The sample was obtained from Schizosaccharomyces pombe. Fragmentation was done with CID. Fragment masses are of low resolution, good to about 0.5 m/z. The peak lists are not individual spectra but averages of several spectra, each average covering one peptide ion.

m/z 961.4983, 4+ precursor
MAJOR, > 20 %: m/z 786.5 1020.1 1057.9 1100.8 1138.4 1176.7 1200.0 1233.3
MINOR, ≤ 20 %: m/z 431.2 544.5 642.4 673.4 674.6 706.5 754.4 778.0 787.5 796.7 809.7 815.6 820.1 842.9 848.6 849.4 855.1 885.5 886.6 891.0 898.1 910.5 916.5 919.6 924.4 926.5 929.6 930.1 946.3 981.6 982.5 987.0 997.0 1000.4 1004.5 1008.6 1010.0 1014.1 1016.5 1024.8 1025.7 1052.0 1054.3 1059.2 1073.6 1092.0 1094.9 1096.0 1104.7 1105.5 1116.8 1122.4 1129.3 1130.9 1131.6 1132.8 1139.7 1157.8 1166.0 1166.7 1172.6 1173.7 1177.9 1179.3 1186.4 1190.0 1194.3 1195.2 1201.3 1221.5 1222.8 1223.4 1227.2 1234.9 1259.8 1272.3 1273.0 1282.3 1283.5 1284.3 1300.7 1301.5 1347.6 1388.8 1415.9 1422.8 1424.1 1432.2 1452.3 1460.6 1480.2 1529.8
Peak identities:
ion	m/z
y4	431.2
y5	544.5
y6	673.4
y6 iso1	674.6
b24+++	778.0
y7	786.5
y7 iso1	787.5
b25+++	815.6
b26+++	848.6
y8	885.5
y8 iso1	886.6
b28+++	929.6
b30+++	987.0
b20++	997.0
b31+++	1020.1
b32+++	1057.9
b33+++	1100.8
b23++ or y33-H2O+++	1130.9
b34+++	1138.4
b24++ or y34+++	1166.0
y11	1172.6
y11 iso1	1173.7
b35+++	1176.7
b36+++	1200.0
b25++	1222.8
b26++	1272.3
y12	1300.7
y12 iso1	1301.5
Interpretation: FSGGSHGFLIGHVDPEAQVGGPIALVQDGDVIEINAVK, probability 99%
Mods: none | Formula: C172H268N46O54 | Theoretical neutral mass: 3841.9639 Da | Intensity explained: 54% | From protein: Dihydroxy-acid dehydratase, mitochondrial (SPAC17G8.06c, Q10318) | Location: 510-547 | Taxon: Schizosaccharomyces pombe | Residues the ladder does not order: F1-G20, G21-A24, G29-D30, V37-K38